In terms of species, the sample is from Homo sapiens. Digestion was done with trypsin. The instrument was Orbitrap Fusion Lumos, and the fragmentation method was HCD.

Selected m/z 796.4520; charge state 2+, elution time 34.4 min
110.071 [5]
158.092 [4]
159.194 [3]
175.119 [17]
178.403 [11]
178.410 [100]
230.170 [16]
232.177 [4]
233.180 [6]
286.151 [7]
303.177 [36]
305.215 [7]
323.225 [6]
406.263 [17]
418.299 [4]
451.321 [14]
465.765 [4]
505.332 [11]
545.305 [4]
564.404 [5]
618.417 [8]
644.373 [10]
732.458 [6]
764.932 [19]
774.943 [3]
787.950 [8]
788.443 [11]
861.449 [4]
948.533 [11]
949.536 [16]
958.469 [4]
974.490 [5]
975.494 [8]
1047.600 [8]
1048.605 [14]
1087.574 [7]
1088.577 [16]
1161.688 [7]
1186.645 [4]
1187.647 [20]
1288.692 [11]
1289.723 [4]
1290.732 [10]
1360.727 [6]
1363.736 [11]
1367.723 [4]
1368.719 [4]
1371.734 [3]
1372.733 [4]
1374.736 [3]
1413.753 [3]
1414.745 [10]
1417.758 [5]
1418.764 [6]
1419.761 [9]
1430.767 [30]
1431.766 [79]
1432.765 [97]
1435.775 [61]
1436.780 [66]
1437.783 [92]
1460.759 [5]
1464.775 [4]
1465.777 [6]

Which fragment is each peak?
175.119 is y(1), 303.177 is y(2), 545.305 is y(4), 644.373 is y(5), 974.490 is y(8), 1087.574 is y(9), 1186.645 is y(10), 406.263 is b(1), 505.332 is b(2), 618.417 is b(3), 732.458 is b(4), 948.533 is b(6), 1047.600 is b(7), 1289.723 is b(9), 158.092 is y(1)-NH3, 286.151 is y(2)-NH3, 305.215 is intact tag

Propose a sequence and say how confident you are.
{"[TMTpro]-TVLNSEVLEQR": "high, 99%"}

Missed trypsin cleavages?
No, none.

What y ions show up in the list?
y1, y2, y4, y5, y8, y9 and y10.

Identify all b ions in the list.
b1, b2, b3, b4, b6, b7 and b9.